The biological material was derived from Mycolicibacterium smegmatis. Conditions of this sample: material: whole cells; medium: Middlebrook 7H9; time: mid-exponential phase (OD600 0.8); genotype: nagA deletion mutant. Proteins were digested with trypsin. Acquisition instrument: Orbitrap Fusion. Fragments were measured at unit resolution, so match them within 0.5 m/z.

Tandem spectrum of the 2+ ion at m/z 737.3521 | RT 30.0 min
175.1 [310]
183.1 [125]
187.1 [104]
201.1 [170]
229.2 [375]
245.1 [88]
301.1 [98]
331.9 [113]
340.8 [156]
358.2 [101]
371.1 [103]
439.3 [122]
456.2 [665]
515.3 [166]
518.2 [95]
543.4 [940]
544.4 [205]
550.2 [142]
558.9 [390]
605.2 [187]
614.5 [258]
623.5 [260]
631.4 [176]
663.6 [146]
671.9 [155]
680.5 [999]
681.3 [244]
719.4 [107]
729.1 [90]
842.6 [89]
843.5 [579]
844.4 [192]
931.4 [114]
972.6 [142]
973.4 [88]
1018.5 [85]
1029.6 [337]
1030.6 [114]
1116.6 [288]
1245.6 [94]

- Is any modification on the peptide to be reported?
  No.

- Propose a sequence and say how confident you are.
  - LDESGEYHSPALR - 0.99

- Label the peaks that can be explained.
  680.5 y6
543.4 y5
456.2 y4
843.5 y7
558.9 y10^2+
229.2 b2
1029.6 y9
175.1 y1
1116.6 y10
623.5 y11^2+
614.5 y11-H2O^2+
681.3 y6 13C
544.4 y5 13C
844.4 y7 13C
631.4 b6
201.1 a2
515.3 y9^2+
340.8 y6^2+
671.9 y12-H2O^2+
972.6 y8
439.3 y4-NH3
1030.6 y9 13C
931.4 b8
331.9 y6-H2O^2+
358.2 b3
1245.6 y11
973.4 y8 13C
1018.5 b9

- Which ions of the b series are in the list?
  b2, b3, b6, b8 and b9.

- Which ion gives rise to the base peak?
  The ion observed at m/z 680.5 is y6. It represents the last 6 residues (HSPALR), charge 1+.

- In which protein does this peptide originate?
  Peroxynitrite isomerase 2 (MSMEG_5792, A0R4D2), residues 105 to 117.